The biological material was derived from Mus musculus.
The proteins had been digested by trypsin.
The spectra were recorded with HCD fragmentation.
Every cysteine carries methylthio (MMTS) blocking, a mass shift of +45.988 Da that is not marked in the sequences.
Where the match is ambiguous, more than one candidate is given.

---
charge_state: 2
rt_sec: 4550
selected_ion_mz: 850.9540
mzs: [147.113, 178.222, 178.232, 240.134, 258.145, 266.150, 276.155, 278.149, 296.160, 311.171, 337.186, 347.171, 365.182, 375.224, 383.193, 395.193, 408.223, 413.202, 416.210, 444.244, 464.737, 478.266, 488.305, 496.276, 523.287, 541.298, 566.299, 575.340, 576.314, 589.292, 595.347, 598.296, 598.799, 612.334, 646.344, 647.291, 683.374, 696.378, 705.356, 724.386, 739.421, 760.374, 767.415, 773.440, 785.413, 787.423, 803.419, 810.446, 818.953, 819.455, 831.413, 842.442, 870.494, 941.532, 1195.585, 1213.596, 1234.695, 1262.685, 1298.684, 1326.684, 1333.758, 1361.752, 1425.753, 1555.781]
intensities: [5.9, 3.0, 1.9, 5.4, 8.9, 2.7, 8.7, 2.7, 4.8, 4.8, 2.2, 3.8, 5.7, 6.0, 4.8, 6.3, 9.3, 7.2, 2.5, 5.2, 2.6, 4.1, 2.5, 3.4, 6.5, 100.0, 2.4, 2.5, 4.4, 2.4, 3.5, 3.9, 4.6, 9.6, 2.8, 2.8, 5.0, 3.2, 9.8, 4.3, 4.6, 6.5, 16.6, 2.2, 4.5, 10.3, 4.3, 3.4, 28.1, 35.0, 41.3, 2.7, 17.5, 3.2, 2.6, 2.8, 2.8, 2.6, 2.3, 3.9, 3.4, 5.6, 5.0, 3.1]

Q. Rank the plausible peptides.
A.
1) RSM[+15.9949]GGAAIAPPTSLVEK (99%)

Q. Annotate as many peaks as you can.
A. 147.11 = y1; 276.16 = y2; 375.22 = y3; 488.31 = y4; 575.34 = y5; 773.44 = y7; 870.49 = y8; 941.53 = y9; 647.29 = b7; 760.37 = b8; 831.41 = b9; 416.21 = b9^2; 464.74 = b10^2; 1213.60 = b13; 1326.68 = b14; 1425.75 = b15; 258.15 = y2-H2O; 696.38 = b8-CH4SO; 767.42 = b9-CH4SO; 1195.59 = b13-H2O; 598.30 = b13-H2O^2; 1262.69 = b14-CH4SO; 1361.75 = b15-CH4SO; 803.42 = a9; 1298.68 = a14; 818.95 = p-CH4SO^2; 842.44 = p-NH3^2; 266.15 = APP internal; 278.15 = PPT-H2O internal; 296.16 = PPT internal; 383.19 = PPTS internal; 496.28 = PPTSL internal; 595.35 = PPTSLV internal; 598.80 = b13-H2O^2 iso1; 819.46 = p-CH4SO^2 iso1

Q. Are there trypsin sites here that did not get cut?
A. Missed cleavages: 1; C-terminal to R1.

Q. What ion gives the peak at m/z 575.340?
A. The ion y5 accounts for m/z 575.340: the last 5 residues (SLVEK), charge 1+.

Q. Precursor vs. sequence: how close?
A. A theoretical m/z of 850.9536 puts the error at +0.4 ppm.